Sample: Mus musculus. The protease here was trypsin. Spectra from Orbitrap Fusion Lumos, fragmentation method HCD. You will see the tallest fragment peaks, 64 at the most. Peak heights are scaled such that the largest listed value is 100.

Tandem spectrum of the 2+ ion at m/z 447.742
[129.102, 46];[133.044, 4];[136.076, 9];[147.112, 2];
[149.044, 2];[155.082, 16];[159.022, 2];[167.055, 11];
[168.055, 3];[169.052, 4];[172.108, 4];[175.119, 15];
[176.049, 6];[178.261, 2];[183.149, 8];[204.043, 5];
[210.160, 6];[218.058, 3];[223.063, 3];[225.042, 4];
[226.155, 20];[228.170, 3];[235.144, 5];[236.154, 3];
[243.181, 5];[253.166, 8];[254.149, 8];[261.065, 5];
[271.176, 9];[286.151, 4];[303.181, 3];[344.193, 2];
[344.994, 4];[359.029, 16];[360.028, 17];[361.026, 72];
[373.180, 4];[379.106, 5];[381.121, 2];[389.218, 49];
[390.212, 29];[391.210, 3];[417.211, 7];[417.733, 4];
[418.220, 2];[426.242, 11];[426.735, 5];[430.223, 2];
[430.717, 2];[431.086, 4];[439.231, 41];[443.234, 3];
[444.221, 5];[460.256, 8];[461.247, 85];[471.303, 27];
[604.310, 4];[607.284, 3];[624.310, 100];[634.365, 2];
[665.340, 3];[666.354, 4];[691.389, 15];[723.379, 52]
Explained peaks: 136.08 = immonium Y | 172.11 = b1 | 175.12 = y1 | 243.18 = a2 | 253.17 = b2-H2O | 254.15 = b2-NH3 | 271.18 = b2 | 286.15 = y2-NH3 | 303.18 = y2 | 373.18 = y3-NH3 | 390.21 = y3 | 417.21 = b3-NH3 | 439.23 = parent-NH3^2 | 443.23 = y4-H2O | 444.22 = y4-NH3 | 461.25 = y4 | 607.28 = y5-NH3 | 624.31 = y5 | 723.38 = y6
Top hit: [Carbamyl]-KVYASQR [fairly high]
Mods: carbamylation on the N-terminus
Share of listed intensity explained: 48%
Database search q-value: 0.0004
Species: Mus musculus
Precursor neutral mass: 893.469 Da
Order not shown by the fragments: none